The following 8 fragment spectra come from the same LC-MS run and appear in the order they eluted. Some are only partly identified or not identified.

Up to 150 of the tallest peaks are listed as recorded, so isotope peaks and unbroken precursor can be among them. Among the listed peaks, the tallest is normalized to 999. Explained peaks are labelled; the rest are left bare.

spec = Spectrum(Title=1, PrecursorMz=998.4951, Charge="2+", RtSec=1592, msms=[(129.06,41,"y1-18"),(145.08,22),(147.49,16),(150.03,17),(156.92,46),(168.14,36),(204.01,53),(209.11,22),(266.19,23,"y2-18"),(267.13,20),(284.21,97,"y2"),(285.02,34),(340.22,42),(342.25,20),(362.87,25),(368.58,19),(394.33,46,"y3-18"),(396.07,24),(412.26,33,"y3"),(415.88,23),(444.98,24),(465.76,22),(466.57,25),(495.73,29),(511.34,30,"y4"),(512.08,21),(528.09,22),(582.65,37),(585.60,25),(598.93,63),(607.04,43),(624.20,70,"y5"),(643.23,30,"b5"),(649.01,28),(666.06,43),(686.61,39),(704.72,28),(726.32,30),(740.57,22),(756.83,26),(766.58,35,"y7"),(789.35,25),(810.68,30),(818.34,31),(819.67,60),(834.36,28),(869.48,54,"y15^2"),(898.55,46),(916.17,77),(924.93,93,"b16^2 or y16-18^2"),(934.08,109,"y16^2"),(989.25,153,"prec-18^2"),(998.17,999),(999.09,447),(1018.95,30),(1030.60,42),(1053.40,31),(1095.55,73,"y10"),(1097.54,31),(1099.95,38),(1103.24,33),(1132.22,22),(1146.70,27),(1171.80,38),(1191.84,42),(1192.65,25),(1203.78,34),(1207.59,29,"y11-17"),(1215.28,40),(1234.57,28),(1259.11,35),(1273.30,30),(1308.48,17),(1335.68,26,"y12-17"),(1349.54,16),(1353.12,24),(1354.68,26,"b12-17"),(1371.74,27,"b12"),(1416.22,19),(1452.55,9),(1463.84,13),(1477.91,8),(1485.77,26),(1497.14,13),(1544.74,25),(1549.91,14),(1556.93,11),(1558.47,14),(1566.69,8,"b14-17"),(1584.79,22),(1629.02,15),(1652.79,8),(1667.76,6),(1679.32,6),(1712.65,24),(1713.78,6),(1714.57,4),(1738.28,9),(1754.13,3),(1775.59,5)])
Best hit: KEEQQQEEEAAALVQHK isolated at M+1
Match probability: 0.99
Could also be: none
Backbone bonds with an ion: 9 of 16
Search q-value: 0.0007
Protein match: WD repeat-containing protein 91 (Wdr91, Q7TMQ7)
Residues: 211-227

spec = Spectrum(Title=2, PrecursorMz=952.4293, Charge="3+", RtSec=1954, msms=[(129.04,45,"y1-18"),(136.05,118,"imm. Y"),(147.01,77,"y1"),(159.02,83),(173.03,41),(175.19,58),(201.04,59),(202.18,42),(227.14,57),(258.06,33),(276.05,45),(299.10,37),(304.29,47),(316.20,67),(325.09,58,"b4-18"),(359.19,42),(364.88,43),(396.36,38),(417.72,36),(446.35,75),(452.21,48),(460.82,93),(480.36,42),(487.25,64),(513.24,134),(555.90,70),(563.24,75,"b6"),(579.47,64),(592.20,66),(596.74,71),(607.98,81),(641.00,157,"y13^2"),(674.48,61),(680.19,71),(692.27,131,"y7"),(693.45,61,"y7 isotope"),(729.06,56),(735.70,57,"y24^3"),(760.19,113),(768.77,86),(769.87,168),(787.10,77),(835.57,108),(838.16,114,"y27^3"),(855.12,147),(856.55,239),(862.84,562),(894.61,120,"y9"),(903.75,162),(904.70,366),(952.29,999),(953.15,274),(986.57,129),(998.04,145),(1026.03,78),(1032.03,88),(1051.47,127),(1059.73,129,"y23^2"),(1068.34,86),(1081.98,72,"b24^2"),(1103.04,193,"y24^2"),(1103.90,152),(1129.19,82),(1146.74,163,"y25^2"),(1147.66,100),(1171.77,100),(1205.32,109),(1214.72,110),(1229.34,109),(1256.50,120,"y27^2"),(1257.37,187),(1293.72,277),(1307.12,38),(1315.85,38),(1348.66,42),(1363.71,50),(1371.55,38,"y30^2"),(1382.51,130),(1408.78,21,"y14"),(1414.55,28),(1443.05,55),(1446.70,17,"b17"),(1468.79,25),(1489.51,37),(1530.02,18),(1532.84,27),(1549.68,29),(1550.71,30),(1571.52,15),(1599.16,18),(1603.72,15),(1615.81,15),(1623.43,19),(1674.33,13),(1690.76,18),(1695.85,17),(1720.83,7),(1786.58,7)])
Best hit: IGTAGYSSGSSGGGSGYQDLGTSDSGRASSK isolated at M+1
Match probability: 0.75
Could also be: other, 0.25

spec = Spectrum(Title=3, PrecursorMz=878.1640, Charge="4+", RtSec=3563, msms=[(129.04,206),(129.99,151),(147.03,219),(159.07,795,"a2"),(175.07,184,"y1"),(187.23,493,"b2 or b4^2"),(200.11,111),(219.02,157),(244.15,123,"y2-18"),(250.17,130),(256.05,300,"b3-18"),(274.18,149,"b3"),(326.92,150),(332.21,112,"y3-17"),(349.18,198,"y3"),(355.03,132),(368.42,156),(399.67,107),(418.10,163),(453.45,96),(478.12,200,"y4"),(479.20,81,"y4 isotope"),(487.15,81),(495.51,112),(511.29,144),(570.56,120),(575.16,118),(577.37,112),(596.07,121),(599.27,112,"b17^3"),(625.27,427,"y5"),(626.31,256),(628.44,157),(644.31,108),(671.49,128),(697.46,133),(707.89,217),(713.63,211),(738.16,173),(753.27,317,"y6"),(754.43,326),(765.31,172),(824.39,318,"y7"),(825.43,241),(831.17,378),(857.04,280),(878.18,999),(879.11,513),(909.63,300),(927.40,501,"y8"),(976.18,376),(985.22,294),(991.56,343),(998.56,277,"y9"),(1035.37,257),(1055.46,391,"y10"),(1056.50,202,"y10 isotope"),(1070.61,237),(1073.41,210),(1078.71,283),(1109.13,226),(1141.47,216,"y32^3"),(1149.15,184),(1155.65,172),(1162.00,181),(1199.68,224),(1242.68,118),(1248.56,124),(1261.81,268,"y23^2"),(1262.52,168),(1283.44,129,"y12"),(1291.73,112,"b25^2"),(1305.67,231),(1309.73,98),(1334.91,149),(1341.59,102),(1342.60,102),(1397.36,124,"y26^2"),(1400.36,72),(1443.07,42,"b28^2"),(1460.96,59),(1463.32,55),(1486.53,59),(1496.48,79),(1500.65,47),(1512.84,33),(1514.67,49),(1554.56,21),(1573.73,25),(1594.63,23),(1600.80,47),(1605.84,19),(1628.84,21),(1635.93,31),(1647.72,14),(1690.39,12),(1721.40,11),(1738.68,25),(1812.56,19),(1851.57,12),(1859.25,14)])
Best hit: SVSVQTNLASPEPHLHPSQSEDLGACAQFESSR isolated at M+1
Match probability: 0.70
Could also be: SVSVQTNLASPEPHLHPSQ[+0.9840]SEDLGACAQFESSR, 0.10; other, 0.20
Protein match: Rho GTPase-activating protein 39 (Arhgap39, P59281)
Residues: 628-660

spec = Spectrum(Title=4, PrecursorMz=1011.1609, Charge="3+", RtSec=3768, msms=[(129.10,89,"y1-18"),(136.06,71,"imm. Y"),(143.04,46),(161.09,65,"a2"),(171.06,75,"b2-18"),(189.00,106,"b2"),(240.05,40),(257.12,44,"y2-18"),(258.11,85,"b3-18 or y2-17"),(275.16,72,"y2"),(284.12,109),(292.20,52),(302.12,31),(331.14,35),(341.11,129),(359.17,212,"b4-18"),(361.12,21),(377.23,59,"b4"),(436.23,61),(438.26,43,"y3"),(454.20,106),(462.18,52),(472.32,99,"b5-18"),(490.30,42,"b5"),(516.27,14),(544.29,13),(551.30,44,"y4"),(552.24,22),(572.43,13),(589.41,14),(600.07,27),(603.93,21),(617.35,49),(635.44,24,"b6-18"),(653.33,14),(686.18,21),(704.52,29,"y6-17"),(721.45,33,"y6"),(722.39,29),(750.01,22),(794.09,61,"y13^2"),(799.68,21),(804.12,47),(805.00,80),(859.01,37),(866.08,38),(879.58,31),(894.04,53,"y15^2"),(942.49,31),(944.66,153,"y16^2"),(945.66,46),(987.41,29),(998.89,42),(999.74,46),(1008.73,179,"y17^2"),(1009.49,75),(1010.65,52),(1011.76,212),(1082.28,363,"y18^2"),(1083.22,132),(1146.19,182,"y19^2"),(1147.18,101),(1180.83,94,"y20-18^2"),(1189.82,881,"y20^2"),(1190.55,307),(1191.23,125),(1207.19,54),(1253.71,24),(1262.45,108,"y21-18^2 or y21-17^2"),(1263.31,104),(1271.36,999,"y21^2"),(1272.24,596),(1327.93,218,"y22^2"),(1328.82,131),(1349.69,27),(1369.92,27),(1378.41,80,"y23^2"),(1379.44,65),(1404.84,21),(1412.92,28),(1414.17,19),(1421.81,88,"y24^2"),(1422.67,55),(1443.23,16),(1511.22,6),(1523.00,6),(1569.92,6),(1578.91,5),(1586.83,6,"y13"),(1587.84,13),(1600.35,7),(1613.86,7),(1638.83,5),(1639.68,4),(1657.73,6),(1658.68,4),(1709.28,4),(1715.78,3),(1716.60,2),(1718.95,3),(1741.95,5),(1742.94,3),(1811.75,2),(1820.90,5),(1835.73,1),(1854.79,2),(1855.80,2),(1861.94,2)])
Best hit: STSTLYSQFQTAESENRSYEGILYKK isolated at M+1
Match probability: 0.98
Could also be: none
Backbone bonds with an ion: 15 of 25
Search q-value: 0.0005
Protein match: Myotubularin-related protein 5 (Sbf1, Q6ZPE2)
Residues: 1746-1771

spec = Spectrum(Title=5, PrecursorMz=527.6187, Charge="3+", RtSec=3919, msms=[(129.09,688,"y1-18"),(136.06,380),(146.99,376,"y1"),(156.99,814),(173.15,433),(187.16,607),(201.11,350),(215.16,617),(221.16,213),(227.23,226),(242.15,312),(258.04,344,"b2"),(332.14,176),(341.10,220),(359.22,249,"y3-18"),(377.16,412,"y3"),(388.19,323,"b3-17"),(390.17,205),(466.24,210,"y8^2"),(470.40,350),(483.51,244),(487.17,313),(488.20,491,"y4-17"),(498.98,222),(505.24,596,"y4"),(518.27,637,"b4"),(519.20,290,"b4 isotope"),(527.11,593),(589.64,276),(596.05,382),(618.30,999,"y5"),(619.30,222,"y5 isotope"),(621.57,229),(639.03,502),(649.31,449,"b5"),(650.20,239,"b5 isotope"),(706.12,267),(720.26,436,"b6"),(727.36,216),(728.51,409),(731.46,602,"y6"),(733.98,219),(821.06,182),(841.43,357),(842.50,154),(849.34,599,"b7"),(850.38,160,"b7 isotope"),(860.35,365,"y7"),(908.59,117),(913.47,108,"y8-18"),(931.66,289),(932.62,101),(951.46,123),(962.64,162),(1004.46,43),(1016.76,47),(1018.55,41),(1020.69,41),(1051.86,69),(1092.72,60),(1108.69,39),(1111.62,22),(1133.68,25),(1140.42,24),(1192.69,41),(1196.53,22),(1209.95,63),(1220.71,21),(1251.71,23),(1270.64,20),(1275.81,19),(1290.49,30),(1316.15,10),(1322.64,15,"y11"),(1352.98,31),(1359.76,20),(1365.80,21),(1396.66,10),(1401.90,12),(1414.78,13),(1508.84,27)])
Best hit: KEFIMAELLQTEK isolated at M+1
Match probability: 0.50
Could also be: KEFIMAELIQTEK isolated at M+1, 0.50

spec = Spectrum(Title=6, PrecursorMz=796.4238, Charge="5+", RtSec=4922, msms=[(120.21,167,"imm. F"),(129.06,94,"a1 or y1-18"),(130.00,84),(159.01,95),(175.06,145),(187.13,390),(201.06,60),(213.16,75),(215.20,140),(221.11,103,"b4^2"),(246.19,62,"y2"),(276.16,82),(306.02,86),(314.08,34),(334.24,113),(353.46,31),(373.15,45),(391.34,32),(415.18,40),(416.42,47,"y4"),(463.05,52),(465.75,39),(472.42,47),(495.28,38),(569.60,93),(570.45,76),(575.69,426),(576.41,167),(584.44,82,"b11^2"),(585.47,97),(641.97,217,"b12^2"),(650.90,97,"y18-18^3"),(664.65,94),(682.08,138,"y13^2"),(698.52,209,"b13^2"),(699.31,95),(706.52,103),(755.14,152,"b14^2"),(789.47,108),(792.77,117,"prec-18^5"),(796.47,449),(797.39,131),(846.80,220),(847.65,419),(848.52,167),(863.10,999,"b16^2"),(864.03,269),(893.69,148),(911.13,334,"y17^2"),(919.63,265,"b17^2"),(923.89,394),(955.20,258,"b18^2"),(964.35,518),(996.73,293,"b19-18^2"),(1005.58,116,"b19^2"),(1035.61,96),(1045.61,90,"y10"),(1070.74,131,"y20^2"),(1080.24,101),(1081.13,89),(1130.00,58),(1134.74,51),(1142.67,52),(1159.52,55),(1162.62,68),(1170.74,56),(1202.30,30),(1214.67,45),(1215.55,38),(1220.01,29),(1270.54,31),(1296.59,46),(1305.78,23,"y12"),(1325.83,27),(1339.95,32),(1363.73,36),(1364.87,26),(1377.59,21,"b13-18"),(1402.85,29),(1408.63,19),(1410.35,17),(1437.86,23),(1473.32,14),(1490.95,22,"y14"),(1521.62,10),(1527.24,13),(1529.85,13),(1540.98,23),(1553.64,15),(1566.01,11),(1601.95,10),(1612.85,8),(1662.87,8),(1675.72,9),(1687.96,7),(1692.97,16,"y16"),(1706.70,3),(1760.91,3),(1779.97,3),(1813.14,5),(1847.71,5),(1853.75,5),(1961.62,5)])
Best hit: RGPESLPVGHHDIITDIATFQTTQGFIVTASRDGIVK isolated at M+1
Match probability: 0.98
Could also be: none
Backbone bonds with an ion: 17 of 36
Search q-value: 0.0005
Protein match: Phosphoinositide 3-kinase regulatory subunit 4 (Pik3r4, Q8VD65)
Residues: 1319-1355

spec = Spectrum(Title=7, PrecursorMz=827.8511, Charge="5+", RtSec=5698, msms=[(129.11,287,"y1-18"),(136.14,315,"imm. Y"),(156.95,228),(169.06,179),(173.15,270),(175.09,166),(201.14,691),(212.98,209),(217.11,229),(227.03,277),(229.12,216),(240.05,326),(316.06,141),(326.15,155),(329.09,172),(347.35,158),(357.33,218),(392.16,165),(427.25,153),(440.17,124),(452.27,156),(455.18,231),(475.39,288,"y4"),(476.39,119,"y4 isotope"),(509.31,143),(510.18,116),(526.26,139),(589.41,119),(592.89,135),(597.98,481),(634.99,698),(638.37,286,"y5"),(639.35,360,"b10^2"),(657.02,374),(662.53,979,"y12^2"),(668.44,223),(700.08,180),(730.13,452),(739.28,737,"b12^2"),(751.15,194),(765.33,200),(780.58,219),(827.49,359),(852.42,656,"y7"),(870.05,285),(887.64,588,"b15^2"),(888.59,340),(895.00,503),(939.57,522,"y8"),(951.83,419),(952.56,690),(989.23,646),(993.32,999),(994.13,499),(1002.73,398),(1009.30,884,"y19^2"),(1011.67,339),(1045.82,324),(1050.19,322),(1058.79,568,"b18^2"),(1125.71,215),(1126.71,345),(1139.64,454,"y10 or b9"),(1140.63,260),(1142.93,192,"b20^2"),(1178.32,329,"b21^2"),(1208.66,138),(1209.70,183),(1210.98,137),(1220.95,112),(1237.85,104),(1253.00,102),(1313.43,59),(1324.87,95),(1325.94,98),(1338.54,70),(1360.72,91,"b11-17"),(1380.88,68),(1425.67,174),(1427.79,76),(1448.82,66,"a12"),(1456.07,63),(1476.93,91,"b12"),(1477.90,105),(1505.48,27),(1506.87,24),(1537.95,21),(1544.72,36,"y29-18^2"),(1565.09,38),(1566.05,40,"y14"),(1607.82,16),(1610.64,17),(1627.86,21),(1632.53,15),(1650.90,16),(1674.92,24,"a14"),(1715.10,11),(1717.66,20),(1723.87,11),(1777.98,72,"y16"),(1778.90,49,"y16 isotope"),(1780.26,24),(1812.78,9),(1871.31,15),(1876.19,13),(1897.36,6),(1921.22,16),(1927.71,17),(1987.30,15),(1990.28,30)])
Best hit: KLQEELERLHTVPEAQTLPAAPDLEALSLSTLYSIQK isolated at M+3
Match probability: 0.60
Could also be: KLQ[+0.9840]EELERLHTVPEAQTLPAAPDLEALSLSTLYSIQK isolated at M+2, 0.30
Protein match: RING finger protein unkempt homolog (Unk, Q8BL48)
Residues: 712-748

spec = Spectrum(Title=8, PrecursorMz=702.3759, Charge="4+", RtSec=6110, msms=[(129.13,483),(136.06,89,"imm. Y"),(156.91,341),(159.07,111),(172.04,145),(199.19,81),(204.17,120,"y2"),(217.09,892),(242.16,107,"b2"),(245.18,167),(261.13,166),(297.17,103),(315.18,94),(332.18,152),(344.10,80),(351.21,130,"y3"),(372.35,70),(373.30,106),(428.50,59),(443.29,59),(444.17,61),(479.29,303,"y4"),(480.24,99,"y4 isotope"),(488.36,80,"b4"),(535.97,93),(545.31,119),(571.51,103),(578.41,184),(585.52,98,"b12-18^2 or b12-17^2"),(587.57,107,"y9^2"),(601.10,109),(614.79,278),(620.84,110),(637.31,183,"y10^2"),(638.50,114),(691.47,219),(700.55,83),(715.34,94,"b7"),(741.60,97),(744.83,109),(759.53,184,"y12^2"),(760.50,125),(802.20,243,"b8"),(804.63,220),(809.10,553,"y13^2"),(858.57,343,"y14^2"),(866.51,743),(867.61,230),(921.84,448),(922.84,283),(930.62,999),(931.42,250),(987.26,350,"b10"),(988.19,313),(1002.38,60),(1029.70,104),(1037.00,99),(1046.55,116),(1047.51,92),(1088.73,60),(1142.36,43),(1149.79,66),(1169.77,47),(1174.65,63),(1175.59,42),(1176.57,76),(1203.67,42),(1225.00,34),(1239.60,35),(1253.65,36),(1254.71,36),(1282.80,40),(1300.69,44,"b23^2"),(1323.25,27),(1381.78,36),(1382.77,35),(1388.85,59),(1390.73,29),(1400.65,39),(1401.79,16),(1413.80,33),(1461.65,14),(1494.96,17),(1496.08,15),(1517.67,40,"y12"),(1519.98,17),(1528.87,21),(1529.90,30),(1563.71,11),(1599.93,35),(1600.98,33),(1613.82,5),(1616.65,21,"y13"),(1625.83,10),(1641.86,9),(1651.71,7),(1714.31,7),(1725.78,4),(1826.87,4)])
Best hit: KIFVGGLSANTVVEDVKQYFEQFGK isolated at M+3
Match probability: 0.99
Could also be: none
Backbone bonds with an ion: 13 of 24
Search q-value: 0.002

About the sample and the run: Sample source (organism): Mus musculus. The sample: strain: Swiss; material: brain synaptic membrane fraction; time: postnatal day 15. Digestion was done with trypsin. Spectra from Orbitrap Fusion, fragmentation method HCD. MS2 resolution: low (0.5 m/z tolerance).